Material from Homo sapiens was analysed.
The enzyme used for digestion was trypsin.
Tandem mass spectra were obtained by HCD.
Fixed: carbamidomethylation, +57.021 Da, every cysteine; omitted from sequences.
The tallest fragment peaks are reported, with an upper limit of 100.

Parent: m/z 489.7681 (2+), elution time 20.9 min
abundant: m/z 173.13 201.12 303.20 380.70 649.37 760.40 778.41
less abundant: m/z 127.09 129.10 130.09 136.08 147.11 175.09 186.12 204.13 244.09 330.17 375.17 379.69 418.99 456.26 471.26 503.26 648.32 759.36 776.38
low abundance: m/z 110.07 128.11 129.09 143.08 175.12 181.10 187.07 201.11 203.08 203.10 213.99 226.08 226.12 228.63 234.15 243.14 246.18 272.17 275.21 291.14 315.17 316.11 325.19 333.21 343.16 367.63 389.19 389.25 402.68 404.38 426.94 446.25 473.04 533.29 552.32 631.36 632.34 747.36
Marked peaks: 129.10 is y1-H2O, 130.09 is y1-NH3, 136.08 is imm. Y, 147.11 is y1, 173.13 is a2, 201.12 is b2, 243.14 is int NK, 275.21 is y2, 325.19 is y5^2, 330.17 is b3, 375.17 is int PYN, 380.70 is y6-H2O^2, 389.25 is y3, 446.25 is y7^2, 503.26 is int PYNK, 552.32 is y4, 632.34 is y5-NH3, 649.37 is y5, 760.40 is y6-H2O, 778.41 is y6
Match: SLEPYNKK (secure)
Modifications: none
Precursor error: +3.5 ppm
Matched intensity: 65%
Backbone bonds with an ion: 7 of 7
Neutral mass: 977.522 Da
Order taken from the database: none